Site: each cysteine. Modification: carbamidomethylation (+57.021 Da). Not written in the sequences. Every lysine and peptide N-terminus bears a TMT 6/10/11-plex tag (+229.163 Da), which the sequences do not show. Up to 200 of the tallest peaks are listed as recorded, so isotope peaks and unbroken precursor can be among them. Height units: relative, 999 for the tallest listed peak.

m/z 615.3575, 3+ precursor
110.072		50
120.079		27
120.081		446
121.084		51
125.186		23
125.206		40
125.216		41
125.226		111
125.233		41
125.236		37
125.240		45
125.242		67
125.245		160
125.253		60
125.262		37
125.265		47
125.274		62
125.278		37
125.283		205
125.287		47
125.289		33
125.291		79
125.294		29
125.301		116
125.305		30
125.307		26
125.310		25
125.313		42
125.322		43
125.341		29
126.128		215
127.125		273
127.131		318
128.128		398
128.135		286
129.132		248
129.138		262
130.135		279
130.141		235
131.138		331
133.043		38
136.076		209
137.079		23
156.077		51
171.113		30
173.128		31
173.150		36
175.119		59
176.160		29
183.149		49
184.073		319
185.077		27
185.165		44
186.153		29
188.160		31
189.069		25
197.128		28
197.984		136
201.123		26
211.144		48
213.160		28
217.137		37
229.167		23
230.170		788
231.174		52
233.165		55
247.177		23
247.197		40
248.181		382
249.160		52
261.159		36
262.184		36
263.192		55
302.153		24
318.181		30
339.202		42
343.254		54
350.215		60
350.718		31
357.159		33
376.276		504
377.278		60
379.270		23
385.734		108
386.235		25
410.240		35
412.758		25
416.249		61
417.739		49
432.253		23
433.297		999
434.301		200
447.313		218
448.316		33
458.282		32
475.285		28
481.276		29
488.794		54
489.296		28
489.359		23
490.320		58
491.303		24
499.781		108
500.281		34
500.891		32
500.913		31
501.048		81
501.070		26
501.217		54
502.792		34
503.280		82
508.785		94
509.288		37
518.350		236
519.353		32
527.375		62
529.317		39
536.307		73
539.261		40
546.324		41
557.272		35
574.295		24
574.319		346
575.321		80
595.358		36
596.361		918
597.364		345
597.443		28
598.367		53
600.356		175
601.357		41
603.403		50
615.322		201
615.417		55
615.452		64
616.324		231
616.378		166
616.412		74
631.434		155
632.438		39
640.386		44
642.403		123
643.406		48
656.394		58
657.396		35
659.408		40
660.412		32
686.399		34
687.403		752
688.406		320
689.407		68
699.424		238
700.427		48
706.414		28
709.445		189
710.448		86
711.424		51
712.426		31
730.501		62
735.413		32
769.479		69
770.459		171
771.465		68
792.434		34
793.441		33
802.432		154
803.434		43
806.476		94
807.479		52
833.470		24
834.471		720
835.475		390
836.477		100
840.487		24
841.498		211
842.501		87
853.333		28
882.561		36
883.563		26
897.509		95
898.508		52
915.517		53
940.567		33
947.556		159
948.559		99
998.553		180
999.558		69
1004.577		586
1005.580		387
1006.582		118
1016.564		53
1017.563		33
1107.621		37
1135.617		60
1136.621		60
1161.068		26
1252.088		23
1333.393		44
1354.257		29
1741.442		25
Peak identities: 376.276 y1 +K, 433.297 y2 +G, 596.361 y3 +Y, 709.445 y4 +L, 840.487 y5 +M, 897.509 y6 +G, 416.249 b1 +W, 503.280 b2 +S, 574.319 b3 +A, 687.403 b4 +L, 834.471 b5 +F, 947.556 b6 +L, 1004.577 b7 +G, 1135.617 b8 +M, 475.285 a2, 546.324 a3, 659.408 a4, 806.476 a5, 1107.621 a8, 171.113 int. LG, 189.069 int. GM, 233.165 int. LF-CO, 261.159 int. LF, 302.153 int. LGM, 318.181 int. FLG, 120.081 F immonium, 136.076 Y immonium, 230.170 cleaved tag, 126.128 tag reporter, 127.125 tag reporter, 127.131 tag reporter, 128.128 tag reporter, 128.135 tag reporter, 129.132 tag reporter, 129.138 tag reporter, 130.135 tag reporter, 130.141 tag reporter, 131.138 tag reporter, 121.084 F immonium iso1, 137.079 Y immonium iso1, 231.174 cleaved tag iso1, 377.278 y1 iso1, 434.301 y2 iso1, 575.321 b3 iso1, 597.364 y3 iso1, 598.367 y3 iso2, 660.412 a4 iso1, 688.406 b4 iso1, 689.407 b4 iso2, 710.448 y4 iso1, 807.479 a5 iso1, 835.475 b5 iso1, 836.477 b5 iso2, 898.508 y6 iso1, 948.559 b6 iso1, 1005.580 b7 iso1, 1006.582 b7 iso2, 1136.621 b8 iso1
Sequence: WSALFLGMLYGK (almost certain)
Chemical formula: C84[13C]8H140N16[15N]2O19S; Calculated mass: 1843.0472 Da; Share of listed intensity explained: 59%; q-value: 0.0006; Source protein: ATP synthase F(0) complex subunit e, mitochondrial (atp5me, A0A8C5FSE6); Organism: Gadus morhua
Likely co-fragmented peptide: VNVNLLVFLLNK (3+), giving 490.320 y2, 603.403 y3, 656.394 b4, 769.479 b5, 882.561 b6

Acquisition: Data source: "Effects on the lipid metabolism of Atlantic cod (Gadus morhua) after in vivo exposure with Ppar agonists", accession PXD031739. Sample from Gadus morhua. Conditions of this sample: material: liver. The digesting enzyme was trypsin. MS2 spectra: HCD, acquired on Q Exactive.